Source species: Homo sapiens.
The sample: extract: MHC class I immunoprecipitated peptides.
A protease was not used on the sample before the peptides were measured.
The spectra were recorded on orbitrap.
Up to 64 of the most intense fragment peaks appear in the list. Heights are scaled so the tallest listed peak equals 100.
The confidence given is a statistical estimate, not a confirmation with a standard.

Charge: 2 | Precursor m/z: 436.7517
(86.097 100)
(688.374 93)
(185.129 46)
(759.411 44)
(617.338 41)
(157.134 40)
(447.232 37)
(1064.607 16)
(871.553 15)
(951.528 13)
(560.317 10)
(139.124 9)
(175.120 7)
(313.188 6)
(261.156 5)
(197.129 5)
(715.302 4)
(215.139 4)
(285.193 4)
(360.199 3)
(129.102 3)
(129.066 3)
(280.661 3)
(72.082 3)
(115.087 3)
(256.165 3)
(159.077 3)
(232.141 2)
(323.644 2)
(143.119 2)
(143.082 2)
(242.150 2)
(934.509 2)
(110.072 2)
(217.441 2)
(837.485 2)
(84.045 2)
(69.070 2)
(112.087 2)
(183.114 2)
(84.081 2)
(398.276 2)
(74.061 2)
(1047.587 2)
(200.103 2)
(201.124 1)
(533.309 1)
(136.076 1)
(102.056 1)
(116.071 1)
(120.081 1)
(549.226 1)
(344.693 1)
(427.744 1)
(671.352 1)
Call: IAAGISQGR
Confidence in the match: near certain
Chemical formula: C36H65N13O12
Mass error: +1.5 ppm
Explained intensity: 81%
Backbone bonds with an ion: 8 of 8
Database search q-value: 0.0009
Source protein: H(+)/Cl(-) exchange transporter 7 (CLCN7, P51798)
Species: Homo sapiens
Precursor neutral mass: 871.489 Da
Peak labels: Q-17 immonium (84.045) | L/I immonium (86.097) | R-17 immonium (112.087) | AA-28 internal (115.087) | AG internal (129.066) | AA internal (143.082) | a2 (157.134) | y1 (175.120) | IS-18 internal (183.114) | b2 (185.129) | AAG internal (200.103) | IS internal (201.124) | y2 (232.141) | AGI internal (242.150) | b3 (256.165) | y5^2 (280.661) | a4 (285.193) | b4 (313.188) | y7^2 (344.693) | y3 (360.199) | parent-18^2 (427.744) | y4 (447.232) | y5 (560.317) | y6 (617.338) | y7-17 (671.352) | y7 (688.374) | y8 (759.411)